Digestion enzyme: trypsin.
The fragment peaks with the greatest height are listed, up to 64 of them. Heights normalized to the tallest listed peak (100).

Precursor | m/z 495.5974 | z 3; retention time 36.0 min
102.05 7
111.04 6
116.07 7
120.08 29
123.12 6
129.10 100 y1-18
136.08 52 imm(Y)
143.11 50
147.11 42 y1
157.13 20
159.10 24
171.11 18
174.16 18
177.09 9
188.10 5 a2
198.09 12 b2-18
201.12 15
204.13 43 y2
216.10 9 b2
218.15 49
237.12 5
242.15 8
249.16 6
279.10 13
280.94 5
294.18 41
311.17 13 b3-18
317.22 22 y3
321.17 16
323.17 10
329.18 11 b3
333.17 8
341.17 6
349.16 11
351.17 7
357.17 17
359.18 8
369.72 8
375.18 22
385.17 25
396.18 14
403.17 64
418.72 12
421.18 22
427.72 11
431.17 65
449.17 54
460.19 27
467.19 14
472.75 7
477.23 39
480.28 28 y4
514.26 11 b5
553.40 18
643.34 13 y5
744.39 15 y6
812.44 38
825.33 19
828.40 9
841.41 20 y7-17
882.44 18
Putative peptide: QSIQGLNTYYLGK - firm
Measured neutral mass: 1483.770 Da | Residues the ladder does not order: Q1-S2, Q4-G5, L6-N7